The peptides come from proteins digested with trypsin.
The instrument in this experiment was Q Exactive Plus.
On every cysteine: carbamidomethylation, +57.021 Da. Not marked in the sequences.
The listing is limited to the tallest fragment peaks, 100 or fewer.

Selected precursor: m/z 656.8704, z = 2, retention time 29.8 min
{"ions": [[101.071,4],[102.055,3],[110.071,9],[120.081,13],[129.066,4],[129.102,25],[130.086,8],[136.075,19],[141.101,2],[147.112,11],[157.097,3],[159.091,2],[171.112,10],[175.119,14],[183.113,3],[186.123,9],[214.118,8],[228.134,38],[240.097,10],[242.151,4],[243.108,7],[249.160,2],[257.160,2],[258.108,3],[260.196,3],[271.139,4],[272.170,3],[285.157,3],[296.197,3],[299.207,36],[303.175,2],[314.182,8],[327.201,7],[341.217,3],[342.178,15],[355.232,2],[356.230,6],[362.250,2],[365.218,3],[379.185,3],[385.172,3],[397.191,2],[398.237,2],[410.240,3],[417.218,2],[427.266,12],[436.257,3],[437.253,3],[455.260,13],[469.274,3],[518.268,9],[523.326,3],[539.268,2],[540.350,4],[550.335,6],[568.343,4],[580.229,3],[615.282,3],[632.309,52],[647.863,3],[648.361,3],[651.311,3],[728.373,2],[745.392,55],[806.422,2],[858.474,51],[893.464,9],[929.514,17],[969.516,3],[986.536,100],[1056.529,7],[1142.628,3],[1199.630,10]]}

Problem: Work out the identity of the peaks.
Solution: 175.119 (y1), 303.175 (y2), 417.218 (y3), 518.268 (y4), 632.309 (y5), 745.392 (y6), 858.474 (y7), 929.514 (y8), 986.536 (y9), 1142.628 (y11), 171.112 (b2), 228.134 (b3), 327.201 (b4), 455.260 (b6), 568.343 (b7), 615.282 (y5-NH3), 728.373 (y6-NH3), 969.516 (y9-NH3), 437.253 (b6-H2O), 550.335 (b7-H2O), 299.207 (a4), 427.266 (a6), 540.350 (a7), 647.863 (precursor-H2O^2), 648.361 (precursor-NH3^2), 129.066 (internal GA), 129.102 (internal GV-CO), 157.097 (internal GV), 214.118 (internal GGV), 242.151 (internal GAL), 243.108 (internal NQ), 271.139 (internal GGVG), 285.157 (internal GVGA), 341.217 (internal LIN), 355.232 (internal GALI), 101.071 (imm Q)

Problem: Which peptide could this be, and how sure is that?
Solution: IGGVGALINTNQR
P(correct): 99%
Alternative assignments: none

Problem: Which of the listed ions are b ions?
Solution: b2, b3, b4, b6 and b7.

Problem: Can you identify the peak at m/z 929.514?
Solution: What appears at m/z 929.514 is y8, namely the last 8 residues (ALINTNQR), charge 1+.

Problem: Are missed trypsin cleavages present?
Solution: Zero missed sites.

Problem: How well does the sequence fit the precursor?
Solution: Against the calculated m/z of 656.8702, the error is +0.3 ppm.